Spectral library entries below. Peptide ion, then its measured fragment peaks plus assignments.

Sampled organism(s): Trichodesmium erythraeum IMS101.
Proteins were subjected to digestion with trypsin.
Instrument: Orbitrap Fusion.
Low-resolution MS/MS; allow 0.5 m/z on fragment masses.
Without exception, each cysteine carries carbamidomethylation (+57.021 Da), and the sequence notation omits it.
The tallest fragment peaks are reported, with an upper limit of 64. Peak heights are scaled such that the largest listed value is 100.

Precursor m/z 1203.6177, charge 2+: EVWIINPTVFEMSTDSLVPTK
* mz:159.1 int:56 "Imm-W"
* mz:160.1 int:8
* mz:183.1 int:7
* mz:187.1 int:12
* mz:199.1 int:10
* mz:201.1 int:16 "a2"
* mz:229.1 int:15 "b2"
* mz:248.1 int:8 "y2"
* mz:272.2 int:22
* mz:280.2 int:8
* mz:286.1 int:11
* mz:297.1 int:7
* mz:298.1 int:10
* mz:300.1 int:18
* mz:301.1 int:7
* mz:313.2 int:8
* mz:342.2 int:10
* mz:345.2 int:54 "y3"
* mz:346.2 int:11
* mz:369.2 int:8
* mz:370.1 int:12
* mz:396.2 int:8
* mz:397.2 int:34 "b3-H2O"
* mz:398.2 int:9 "b3-H2O M+1"
* mz:399.2 int:10
* mz:408.2 int:9
* mz:415.2 int:100 "b3"
* mz:416.2 int:21 "b3 M+1"
* mz:417.2 int:8
* mz:427.3 int:9 "y4-NH3"
* mz:444.3 int:13 "y4"
* mz:445.2 int:11
* mz:467.3 int:7
* mz:482.2 int:8
* mz:483.2 int:9
* mz:500.3 int:18 "a4"
* mz:510.2 int:13 "b4-H2O"
* mz:511.2 int:11
* mz:528.2 int:44 "b4"
* mz:528.8 int:9
* mz:529.3 int:12
* mz:543.3 int:8
* mz:544.2 int:7
* mz:557.3 int:9 "y5"
* mz:574.2 int:18
* mz:580.2 int:8
* mz:598.2 int:8
* mz:615.2 int:8
* mz:630.3 int:8
* mz:641.4 int:13 "b5"
* mz:642.3 int:10
* mz:644.3 int:9 "y6"
* mz:687.3 int:8
* mz:688.3 int:15
* mz:705.3 int:8
* mz:716.3 int:8
* mz:1010.4 int:8
* mz:1077.4 int:10
* mz:1078.4 int:15 "y10"
* mz:1208.5 int:8
* mz:1354.6 int:13 "y12"
* mz:1355.6 int:7 "y12 M+1"
* mz:1651.8 int:14 "y15"
* mz:1652.7 int:13 "y15 M+1"
Chance of being right: 99%

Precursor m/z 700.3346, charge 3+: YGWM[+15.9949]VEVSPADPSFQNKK
* mz:130.2 int:19
* mz:136.1 int:26 "Imm-Y"
* mz:157.1 int:14
* mz:159.1 int:44 "Imm-W"
* mz:173.1 int:17
* mz:175.1 int:27
* mz:185.1 int:20
* mz:187.2 int:17
* mz:201.1 int:47
* mz:229.1 int:15
* mz:284.1 int:38
* mz:300.1 int:33
* mz:328.1 int:15
* mz:331.2 int:39
* mz:332.2 int:16
* mz:371.1 int:16
* mz:407.1 int:25 "b3"
* mz:424.7 int:44 "y7(2+)"
* mz:425.2 int:27
* mz:454.2 int:16
* mz:512.2 int:12
* mz:517.3 int:16 "y4"
* mz:545.3 int:14
* mz:551.2 int:14
* mz:554.2 int:26 "b4"
* mz:555.1 int:12 "b4 M+1"
* mz:566.3 int:22 "y10(2+)"
* mz:566.7 int:12
* mz:578.2 int:12
* mz:599.3 int:14
* mz:609.8 int:14 "y11(2+)"
* mz:625.3 int:13 "a5"
* mz:656.2 int:15
* mz:664.4 int:13 "y5"
* mz:665.3 int:14
* mz:684.3 int:12
* mz:690.4 int:15
* mz:702.3 int:17
* mz:725.3 int:26
* mz:734.4 int:13 "y6-NH3"
* mz:751.3 int:23 "y6"
* mz:752.3 int:12 "y6 M+1"
* mz:756.3 int:17
* mz:782.3 int:17 "b6"
* mz:817.4 int:13
* mz:830.4 int:15 "y7-H2O"
* mz:831.4 int:21 "y7-NH3"
* mz:836.4 int:14
* mz:848.4 int:100 "y7"
* mz:848.9 int:14
* mz:849.4 int:55
* mz:854.3 int:31
* mz:867.4 int:15
* mz:899.3 int:12
* mz:963.4 int:13 "y8"
* mz:968.4 int:21 "b8 or y17(2+)"
* mz:969.4 int:13
* mz:985.4 int:15
* mz:1034.5 int:20 "y9"
* mz:1081.5 int:14
* mz:1131.5 int:26 "y10"
* mz:1132.5 int:19 "y10 M+1"
* mz:1218.5 int:12 "y11"
* mz:1241.6 int:12
Chance of being right: 99%

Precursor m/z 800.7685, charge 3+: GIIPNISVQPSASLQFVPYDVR
* mz:143.1 int:10 "a2"
* mz:171.1 int:11 "b2"
* mz:175.1 int:14 "y1"
* mz:199.2 int:10
* mz:212.1 int:24
* mz:245.1 int:12
* mz:274.2 int:90 "y2"
* mz:275.2 int:16
* mz:284.1 int:9 "b3"
* mz:325.1 int:38 "y5(2+)"
* mz:326.1 int:12
* mz:343.2 int:9
* mz:400.2 int:11
* mz:412.2 int:13
* mz:438.3 int:8
* mz:493.2 int:11
* mz:495.3 int:9 "b5"
* mz:511.2 int:12
* mz:512.3 int:8
* mz:525.3 int:11
* mz:552.3 int:12 "y4"
* mz:584.3 int:14
* mz:585.3 int:11
* mz:608.3 int:14 "b6"
* mz:621.2 int:10
* mz:622.3 int:10
* mz:632.3 int:9 "y5-NH3"
* mz:639.3 int:25
* mz:640.3 int:16
* mz:649.3 int:100 "y5"
* mz:650.3 int:56 "y5 M+1"
* mz:651.3 int:11
* mz:667.3 int:9 "a7"
* mz:685.3 int:10
* mz:695.3 int:8 "b7"
* mz:713.3 int:24
* mz:714.3 int:13
* mz:748.3 int:38 "y6"
* mz:749.4 int:25
* mz:751.3 int:9
* mz:809.4 int:8
* mz:826.4 int:9
* mz:895.4 int:52 "y7"
* mz:896.4 int:40
* mz:897.4 int:9
* mz:922.5 int:9 "b9"
* mz:923.4 int:10
* mz:940.4 int:10
* mz:964.4 int:9
* mz:1006.5 int:12 "y8-NH3 or b19(2+)"
* mz:1007.5 int:10
* mz:1023.5 int:37 "y8"
* mz:1024.5 int:29 "y8 M+1"
* mz:1025.5 int:8
* mz:1112.4 int:23
* mz:1113.4 int:29 "b21(2+)"
* mz:1114.4 int:15
* mz:1208.5 int:13
* mz:1223.6 int:9 "y10"
* mz:1225.6 int:18
* mz:1226.5 int:22
* mz:1227.5 int:11
* mz:1478.7 int:12 "y13"
* mz:1479.7 int:10 "y13 M+1"
Chance of being right: 99%